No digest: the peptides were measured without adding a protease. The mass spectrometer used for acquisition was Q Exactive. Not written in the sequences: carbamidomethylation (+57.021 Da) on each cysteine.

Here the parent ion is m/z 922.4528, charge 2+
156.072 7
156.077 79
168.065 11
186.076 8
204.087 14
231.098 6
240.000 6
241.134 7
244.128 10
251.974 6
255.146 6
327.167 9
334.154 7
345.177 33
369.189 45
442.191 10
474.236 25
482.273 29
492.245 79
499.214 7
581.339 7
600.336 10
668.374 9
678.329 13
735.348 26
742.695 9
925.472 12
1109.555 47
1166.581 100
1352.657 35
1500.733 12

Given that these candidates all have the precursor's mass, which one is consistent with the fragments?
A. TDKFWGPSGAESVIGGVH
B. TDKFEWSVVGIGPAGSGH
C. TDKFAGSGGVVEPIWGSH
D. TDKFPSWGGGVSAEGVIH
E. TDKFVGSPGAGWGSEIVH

A, namely TDKFWGPSGAESVIGGVH. Count of matched b and y ions: 14 for A, 4 for B, 4 for C, 5 for D and 6 for E.

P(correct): 99%
Fragment matches:
| m/z | ion |
|---|---|
| 1166.581 | y13 |
| 492.245 | b4 |
| 156.077 | y1 |
| 1109.555 | y12 |
| 369.189 | y4 |
| 1352.657 | y14 |
| 345.177 | b3 |
| 482.273 | y5 |
| 735.348 | b6 |
| 474.236 | b4-H2O |
| 678.329 | b5 |
| 925.472 | y10 |
| 442.191 | internal PSGAE |
| 244.128 | internal DK |
| 668.374 | y7 |
| 327.167 | b3-H2O |
| 581.339 | y6 |
| 334.154 | internal FW |
| 255.146 | y2 |